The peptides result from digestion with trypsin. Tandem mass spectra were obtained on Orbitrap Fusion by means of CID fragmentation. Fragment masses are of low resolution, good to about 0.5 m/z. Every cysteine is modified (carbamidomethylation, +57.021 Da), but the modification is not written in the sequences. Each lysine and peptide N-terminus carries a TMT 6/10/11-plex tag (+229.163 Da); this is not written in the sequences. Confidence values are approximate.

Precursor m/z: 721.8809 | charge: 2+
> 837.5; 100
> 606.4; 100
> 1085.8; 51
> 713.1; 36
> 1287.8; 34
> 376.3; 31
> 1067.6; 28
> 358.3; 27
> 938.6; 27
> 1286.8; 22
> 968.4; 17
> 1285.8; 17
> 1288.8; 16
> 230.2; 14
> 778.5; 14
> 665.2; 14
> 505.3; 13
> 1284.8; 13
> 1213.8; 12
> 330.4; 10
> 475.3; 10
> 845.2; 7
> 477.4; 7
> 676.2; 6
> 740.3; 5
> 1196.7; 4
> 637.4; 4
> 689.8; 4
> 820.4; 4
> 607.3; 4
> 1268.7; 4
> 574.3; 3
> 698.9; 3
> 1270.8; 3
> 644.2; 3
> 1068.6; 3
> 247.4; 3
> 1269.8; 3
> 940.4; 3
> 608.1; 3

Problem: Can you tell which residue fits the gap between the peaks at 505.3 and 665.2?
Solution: They sit 159.9 apart, and that matches cysteine (C) with carbamidomethylation (residue mass 160.0).

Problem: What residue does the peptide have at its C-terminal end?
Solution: That is lysine (K).

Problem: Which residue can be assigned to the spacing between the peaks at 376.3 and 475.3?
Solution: The interval measures 99.0 and matches valine (V), residue mass 99.1.

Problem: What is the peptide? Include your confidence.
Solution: QFCGDMVK
Assignment confidence: 99%

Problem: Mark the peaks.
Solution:
837.5  b5
606.4  y3
1085.8  y7
713.1  parent-H2O++
376.3  y1
1067.6  b7 or y7-H2O
358.3  b1
938.6  y6
968.4  b6
778.5  y5
665.2  b3
505.3  b2
330.4  a1
475.3  y2
477.4  a2
637.4  a3
820.4  b5-NH3
607.3  y3 isotope
940.4  a6